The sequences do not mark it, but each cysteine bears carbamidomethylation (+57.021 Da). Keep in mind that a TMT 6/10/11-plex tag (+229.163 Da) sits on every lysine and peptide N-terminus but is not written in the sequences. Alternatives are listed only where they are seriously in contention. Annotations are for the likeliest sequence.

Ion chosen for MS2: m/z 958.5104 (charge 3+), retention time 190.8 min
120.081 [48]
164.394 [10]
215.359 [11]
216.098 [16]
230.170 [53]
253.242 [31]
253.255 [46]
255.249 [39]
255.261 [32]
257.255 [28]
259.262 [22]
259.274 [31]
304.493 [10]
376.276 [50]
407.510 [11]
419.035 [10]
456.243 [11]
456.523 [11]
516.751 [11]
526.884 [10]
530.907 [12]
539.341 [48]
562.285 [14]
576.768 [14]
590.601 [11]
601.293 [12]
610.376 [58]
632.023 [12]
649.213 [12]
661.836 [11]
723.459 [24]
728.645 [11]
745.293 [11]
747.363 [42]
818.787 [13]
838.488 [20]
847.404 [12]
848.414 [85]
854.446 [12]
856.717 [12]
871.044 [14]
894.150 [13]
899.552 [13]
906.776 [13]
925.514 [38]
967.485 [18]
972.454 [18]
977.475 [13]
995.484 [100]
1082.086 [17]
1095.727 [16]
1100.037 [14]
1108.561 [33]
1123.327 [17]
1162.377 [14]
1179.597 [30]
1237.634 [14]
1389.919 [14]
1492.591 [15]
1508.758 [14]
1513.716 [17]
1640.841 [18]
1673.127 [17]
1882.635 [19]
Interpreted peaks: 376.276 is y1, 539.341 is y2, 610.376 is y3, 723.459 is y4, 838.488 is y5, 925.514 is y6, 562.285 is b3, 747.363 is b5, 848.414 is b6, 995.484 is b7, 1108.561 is b8, 1179.597 is b9, 601.293 is b4-H2O, 977.475 is b7-H2O, 967.485 is a7, 216.098 is int TN, 120.081 is F immonium, 230.170 is whole tag
Sequence: TCAGQTFLAGVDALTNVSDLAYK (confidence 99%)
Modified residues: only the fixed ones
Calculated monoisotopic mass: 2872.5046 Da
Share of listed intensity explained: 49%
Cleavages seen: 12 of 22
Protein: Uncharacterized protein (MGAL_10B086024, A0A8B6DCX7)
Residues: 108-130
Organism: Mytilus galloprovincialis

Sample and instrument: Derived from Mytilus galloprovincialis. Recorded for this sample: material: oocytes; multiplexed conditions: seawater control, DMSO 1.5 M, ethylene glycol 1.5 M, each cryoprotectant with flash freezing or monitored slow freezing; fraction: 7. Digestion protease: trypsin. These spectra were measured on LTQ Orbitrap Elite.